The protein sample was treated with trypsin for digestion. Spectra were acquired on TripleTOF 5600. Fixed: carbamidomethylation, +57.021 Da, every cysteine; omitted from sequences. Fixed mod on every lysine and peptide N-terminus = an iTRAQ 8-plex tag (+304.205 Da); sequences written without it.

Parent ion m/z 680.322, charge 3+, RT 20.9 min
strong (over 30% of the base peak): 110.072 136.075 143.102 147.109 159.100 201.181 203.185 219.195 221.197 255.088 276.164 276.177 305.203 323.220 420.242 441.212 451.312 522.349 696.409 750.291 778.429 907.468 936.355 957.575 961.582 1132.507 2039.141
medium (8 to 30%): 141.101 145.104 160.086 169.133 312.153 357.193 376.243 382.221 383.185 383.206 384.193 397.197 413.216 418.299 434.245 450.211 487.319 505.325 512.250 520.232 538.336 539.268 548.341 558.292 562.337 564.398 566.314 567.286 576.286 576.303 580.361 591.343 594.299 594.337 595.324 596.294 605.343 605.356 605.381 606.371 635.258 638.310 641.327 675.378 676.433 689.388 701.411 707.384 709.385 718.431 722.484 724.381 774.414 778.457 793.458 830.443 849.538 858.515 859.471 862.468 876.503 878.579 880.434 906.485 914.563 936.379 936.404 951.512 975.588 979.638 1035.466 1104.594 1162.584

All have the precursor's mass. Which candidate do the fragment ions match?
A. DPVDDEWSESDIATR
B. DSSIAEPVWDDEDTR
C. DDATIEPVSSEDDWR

Option: B; peptide: DSSIAEPVWDDEDTR. Matched ions (b and y): 2 for A, 11 for B and 1 for C.

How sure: 99%
Fragment matches: 907.468: b6+, 1132.507: y9+, 778.429: b5+, 420.242: b1+, 276.164: y2+, 750.291: y6+, 576.286: b3-H2O+, 707.384: b4+, 566.314: a3+, 635.258: y5+, 594.299: b3+, 936.379: y7+, 689.388: b4-H2O+, 520.232: y4+